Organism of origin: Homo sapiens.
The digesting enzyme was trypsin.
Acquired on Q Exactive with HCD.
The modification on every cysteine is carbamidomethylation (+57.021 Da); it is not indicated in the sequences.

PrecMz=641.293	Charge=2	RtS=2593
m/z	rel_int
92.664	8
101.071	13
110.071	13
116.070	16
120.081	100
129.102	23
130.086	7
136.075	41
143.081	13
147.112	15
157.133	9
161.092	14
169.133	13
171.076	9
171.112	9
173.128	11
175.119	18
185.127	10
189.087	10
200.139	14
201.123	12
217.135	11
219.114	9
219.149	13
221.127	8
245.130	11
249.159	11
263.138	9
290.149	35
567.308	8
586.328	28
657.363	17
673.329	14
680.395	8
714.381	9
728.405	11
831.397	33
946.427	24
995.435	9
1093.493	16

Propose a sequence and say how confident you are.
STFDGTSYTFR (prob. 99%)

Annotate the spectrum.
175.12 = y1; 673.33 = y5; 831.40 = y7; 946.43 = y8; 1093.49 = y9; 189.09 = b2; 171.08 = b2-H2O; 161.09 = a2; 120.08 = imm(F); 136.08 = imm(Y)

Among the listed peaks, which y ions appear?
y1, y5, y7, y8 and y9.